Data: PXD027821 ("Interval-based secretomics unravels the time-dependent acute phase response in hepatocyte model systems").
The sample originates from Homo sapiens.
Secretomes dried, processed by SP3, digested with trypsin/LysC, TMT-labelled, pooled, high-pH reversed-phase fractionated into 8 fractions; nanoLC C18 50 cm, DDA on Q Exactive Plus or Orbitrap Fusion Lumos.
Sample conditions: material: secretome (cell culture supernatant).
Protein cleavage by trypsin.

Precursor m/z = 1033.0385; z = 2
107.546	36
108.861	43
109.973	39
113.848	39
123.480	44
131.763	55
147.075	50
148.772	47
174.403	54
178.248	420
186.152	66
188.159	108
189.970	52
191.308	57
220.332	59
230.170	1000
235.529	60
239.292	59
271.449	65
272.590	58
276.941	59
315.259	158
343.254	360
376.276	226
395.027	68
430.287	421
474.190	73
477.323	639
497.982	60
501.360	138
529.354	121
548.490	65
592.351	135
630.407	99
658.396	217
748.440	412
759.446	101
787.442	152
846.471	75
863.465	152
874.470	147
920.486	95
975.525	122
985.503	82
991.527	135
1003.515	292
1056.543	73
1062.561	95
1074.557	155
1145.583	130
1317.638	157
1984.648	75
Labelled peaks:
- 376.276: y1
- 477.323: y2
- 592.351: y3
- 748.440: y5
- 863.465: y6
- 920.486: y7
- 991.527: y8
- 1062.561: y9
- 343.254: b1
- 430.287: b2
- 529.354: b3
- 658.396: b4
- 787.442: b5
- 874.470: b6
- 1003.515: b7
- 1074.557: b8
- 1145.583: b9
- 1317.638: b11
- 985.503: b7-H2O
- 1056.543: b8-H2O
- 315.259: a1
- 501.360: a3
- 630.407: a4
- 759.446: a5
- 846.471: a6
- 975.525: a7
- 230.170: tag ion
Ranked matches:
1. (+229.16)-LSVEESEAAGDGVDTK(+229.16) 0.99
Molecular formula: C81[13C]8H147N19[15N]2O34
Theoretical neutral mass: 2064.0628 Da
Precursor error: -0.2 ppm
Explained intensity: 76%
Cleavages seen: 14 of 15
Protein: Nuclear autoantigenic sperm protein (NASP, P49321)
Residues: 427-442
Taxon: Homo sapiens
Neutral mass: 2064.062 Da
Residues the ladder does not order: G12-V13